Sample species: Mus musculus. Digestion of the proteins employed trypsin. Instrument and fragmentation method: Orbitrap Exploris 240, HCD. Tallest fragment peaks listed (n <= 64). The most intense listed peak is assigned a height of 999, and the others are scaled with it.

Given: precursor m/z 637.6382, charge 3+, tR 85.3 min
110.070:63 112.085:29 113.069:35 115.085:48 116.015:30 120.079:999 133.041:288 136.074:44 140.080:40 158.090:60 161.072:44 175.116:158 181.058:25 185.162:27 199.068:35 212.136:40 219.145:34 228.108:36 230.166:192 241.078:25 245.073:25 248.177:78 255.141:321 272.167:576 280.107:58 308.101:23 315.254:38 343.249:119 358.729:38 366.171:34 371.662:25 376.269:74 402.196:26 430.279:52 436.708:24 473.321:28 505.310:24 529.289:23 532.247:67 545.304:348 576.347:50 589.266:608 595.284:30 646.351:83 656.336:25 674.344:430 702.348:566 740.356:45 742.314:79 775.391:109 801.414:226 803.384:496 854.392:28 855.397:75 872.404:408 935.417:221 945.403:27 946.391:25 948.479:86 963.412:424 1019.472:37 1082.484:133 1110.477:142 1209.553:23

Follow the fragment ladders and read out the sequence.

Precursor m/z = 637.6382, charge = 3+, neutral mass = 1909.893 Da.

The y-ion series, read from the C-terminus, with a start of 19.018 (water plus a proton):
y1 175.116: +156.098 = R
y2 272.167: +97.051 = P
y4 532.247: +260.080 = a gap that fits E + M (order open)
y5 589.266: +57.019 = G
y6 702.348: +113.082 = L/I
y7 801.414: +99.066 = V
y8 948.479: +147.065 = F
MH+ exceeds the last y ion by 962.42, corresponding to unidentified residues

b-ion ladder, read starting at the N-terminus, from a single proton (1.007):
b1 343.249: +342.242 = L/I with the terminal +229.16
b2 430.279: +87.030 = S
b3 545.304: +115.025 = D
b4 674.344: +129.040 = E
b5 803.384: +129.040 = E
b6 963.412: +160.028 = C(+57.02)
b7 1110.477: +147.065 = F
b8 1209.553: +99.076 = V

Combined: [TMT6plex]-LSDEEC[Carbamidomethyl]FVLG<gap 260.080>PR. These steps give only the mass of each gap. Read L as L or I.

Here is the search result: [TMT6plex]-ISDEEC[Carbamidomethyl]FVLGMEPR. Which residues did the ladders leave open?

The gap of 260.080 is ME, calculated 260.083.
Total: 1909.912 Da calculated, 1909.893 Da from the precursor.

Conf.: 99%
Fragment assignments:
112.09	imm R-17
120.08	imm F
133.04	imm C(cam)
158.09	y1-17
175.12	y1
230.17	whole tag
245.07	int(DE)
255.14	y2-17
272.17	y2
280.11	int(C[Carbamidomethyl]F-28)
308.10	int(C[Carbamidomethyl]F)
315.25	a1
343.25	b1
430.28	b2
532.25	y4
545.30	b3
589.27	y5
646.35	a4
656.34	b4-18
674.34	b4
702.35	y6
775.39	a5
801.41	y7
803.38	b5
935.42	a6
945.40	b6-18
948.48	y8
963.41	b6
1082.48	a7
1110.48	b7
1209.55	b8